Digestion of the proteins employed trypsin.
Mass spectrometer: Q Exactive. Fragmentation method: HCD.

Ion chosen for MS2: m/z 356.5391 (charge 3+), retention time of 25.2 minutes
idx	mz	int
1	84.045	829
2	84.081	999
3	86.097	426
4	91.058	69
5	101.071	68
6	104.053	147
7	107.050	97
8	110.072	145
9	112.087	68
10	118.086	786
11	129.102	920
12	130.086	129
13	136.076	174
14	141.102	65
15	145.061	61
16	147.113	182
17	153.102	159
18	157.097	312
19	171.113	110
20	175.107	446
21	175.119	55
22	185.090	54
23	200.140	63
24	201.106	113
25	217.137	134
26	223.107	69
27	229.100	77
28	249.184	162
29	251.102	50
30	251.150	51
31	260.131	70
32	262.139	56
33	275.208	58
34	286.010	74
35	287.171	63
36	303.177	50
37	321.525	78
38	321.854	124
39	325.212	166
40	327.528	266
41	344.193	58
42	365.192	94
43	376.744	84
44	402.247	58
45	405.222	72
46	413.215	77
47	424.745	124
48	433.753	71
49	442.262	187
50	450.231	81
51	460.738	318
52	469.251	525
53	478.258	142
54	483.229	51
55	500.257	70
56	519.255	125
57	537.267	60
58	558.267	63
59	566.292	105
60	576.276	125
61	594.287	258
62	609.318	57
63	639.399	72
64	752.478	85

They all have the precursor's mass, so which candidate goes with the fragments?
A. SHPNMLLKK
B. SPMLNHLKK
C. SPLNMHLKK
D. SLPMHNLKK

B
Totals of matched b and y ions: 2 for A, 7 for B, 4 for C and 3 for D.

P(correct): 0.99
Peak labels:
y1	147.11
y2	275.21
y5	639.40
y6	752.48
y6 2+	376.74
y7 2+	442.26
y8 3+	327.53
b2	185.09
y1-H2O	129.10
y1-NH3	130.09
y7-NH3 2+	433.75
a2	157.10
Imm-K-NH3	84.08
Imm-L/I	86.10
Imm-M	104.05
Imm-H	110.07